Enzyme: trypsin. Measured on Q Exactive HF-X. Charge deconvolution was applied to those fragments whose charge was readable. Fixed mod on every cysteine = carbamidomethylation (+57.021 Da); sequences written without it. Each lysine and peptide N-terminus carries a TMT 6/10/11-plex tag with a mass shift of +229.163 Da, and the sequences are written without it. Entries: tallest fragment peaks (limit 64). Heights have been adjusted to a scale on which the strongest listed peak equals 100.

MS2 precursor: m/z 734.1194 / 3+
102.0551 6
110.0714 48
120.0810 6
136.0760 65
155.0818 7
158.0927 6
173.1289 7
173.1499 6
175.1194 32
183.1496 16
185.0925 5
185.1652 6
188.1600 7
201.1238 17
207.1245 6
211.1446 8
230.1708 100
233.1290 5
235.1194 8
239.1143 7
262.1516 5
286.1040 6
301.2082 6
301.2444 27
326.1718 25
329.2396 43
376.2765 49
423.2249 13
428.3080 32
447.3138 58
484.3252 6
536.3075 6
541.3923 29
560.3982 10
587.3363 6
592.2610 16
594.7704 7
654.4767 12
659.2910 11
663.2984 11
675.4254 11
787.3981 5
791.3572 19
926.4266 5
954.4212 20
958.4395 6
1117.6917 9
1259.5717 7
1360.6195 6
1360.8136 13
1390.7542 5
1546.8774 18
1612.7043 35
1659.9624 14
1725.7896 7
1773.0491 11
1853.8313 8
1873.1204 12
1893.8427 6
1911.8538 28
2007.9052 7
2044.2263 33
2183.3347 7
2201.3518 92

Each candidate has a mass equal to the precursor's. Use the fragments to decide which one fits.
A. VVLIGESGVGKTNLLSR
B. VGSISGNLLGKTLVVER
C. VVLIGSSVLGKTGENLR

Selected: A, VVLIGESGVGKTNLLSR.

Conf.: almost certain
Fragment assignments: 102.0551: immonium E; 158.0927: y1-NH3; 175.1194: y1; 230.1708: tag ion; 262.1516: y2; 301.2444: a1; 329.2396: b1; 428.3080: b2; 541.3923: b3; 654.4767: b4; 1117.6917: y8; 1360.8136: y11; 1546.8774: y13; 1659.9624: y14; 1773.0491: y15